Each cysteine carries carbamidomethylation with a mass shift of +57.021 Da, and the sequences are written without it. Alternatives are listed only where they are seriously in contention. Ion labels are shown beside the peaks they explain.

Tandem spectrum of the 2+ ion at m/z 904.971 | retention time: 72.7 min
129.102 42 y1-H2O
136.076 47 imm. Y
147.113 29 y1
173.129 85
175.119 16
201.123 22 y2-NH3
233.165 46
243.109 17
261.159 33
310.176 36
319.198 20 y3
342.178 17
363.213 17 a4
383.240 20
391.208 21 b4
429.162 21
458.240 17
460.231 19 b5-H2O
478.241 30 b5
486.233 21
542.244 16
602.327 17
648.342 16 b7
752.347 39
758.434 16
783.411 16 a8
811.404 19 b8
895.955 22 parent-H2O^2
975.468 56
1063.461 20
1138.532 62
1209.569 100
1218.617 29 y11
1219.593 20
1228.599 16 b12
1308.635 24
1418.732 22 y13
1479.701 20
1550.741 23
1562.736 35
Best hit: [Delta:H(2)C(2)]-VAGHSLGYGFVNYVTAK (confidence 55%)
Neutral mass: 1807.927 Da

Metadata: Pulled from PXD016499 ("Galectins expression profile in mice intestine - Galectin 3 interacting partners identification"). Sample species: Mus musculus. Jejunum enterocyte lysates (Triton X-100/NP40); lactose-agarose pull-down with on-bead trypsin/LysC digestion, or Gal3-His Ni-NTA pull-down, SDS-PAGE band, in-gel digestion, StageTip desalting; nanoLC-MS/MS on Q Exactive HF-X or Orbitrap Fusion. Sample conditions: strain: C57BL/6; material: jejunum enterocytes. Peptides were generated by digestion with trypsin. Fragmentation by HCD.